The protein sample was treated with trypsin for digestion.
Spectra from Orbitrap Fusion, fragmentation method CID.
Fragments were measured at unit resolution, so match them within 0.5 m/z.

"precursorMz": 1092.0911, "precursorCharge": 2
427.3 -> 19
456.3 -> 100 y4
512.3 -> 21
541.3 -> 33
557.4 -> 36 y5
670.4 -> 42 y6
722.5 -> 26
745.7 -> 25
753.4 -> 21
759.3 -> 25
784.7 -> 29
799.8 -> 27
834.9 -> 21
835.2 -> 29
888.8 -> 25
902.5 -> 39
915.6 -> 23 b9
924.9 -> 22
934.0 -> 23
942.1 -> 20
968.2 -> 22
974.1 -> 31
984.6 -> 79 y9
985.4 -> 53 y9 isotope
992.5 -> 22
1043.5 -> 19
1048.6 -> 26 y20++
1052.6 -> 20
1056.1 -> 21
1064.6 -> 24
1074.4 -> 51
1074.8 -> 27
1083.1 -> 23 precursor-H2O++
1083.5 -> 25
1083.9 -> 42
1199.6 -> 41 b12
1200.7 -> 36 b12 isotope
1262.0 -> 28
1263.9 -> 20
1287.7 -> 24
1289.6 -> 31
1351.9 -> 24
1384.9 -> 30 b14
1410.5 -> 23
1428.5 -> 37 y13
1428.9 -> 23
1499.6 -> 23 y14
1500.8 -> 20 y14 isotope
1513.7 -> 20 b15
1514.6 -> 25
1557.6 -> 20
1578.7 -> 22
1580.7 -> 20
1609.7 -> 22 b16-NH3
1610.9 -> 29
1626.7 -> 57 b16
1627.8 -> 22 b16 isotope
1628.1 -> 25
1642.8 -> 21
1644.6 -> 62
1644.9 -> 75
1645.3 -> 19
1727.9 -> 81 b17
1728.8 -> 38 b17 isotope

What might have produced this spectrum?
- SVILLTGAC[Carbamidomethyl]GQVGQELTPALR (99%)

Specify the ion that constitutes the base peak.
m/z 456.3 is identified as y4, representing the last 4 residues (PALR), charge 1+.

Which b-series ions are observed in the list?
b9, b12, b14, b15, b16 and b17.